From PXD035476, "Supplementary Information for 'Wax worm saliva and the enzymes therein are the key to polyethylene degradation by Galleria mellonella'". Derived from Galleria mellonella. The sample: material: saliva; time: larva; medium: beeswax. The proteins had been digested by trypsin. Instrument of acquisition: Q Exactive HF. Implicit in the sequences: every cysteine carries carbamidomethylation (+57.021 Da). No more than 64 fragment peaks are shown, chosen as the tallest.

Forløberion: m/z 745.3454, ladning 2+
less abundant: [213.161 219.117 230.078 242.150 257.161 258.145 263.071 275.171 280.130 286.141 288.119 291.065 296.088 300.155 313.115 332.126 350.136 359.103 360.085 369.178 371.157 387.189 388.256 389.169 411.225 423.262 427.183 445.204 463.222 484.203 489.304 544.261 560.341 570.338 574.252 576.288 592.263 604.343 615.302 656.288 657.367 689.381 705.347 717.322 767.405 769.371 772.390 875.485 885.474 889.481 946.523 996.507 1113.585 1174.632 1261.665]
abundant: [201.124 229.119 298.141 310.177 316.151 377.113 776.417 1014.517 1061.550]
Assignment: NDM[Oxidation]VEIDSFLYK
Confidence: strong
Modified residues: oxidation on M3
Chemical formula: C66H100N14O23S
Source protein: Basic juvenile hormone-suppressible protein 1 (LOC113509921, A0A6J1WF64)
Position in protein: 556-567
Taxon: Galleria mellonella
Measured neutral mass: 1488.676 Da
Fragment annotation: 377.113 [b3]; 1014.517 [y8]; 310.177 [y2]; 885.474 [y7]; 1113.585 [y9]; 772.390 [y6]; 230.078 [b2]; 657.367 [y5]; 423.262 [y3]; 313.115 [b3-CH4SO]; 360.085 [b3-NH3]; 350.136 [internal-DSF]; 996.507 [y8-H2O]; 463.222 [internal-IDSF]; 359.103 [b3-H2O]; 332.126 [internal-DSF-H2O]
Likely interfering peptide: DLSLDAVSEATLQK (2+), giving 229.119 [b2]; 275.171 [y2]; 316.151 [b3]; 388.256 [y3]; 489.304 [y4]; 544.261 [b5]; 560.341 [y5]; 615.302 [b6]; 689.381 [y6]; 776.417 [y7]; 875.485 [y8]; 946.523 [y9]; 1061.550 [y10]; 1174.632 [y11]; 1261.665 [y12]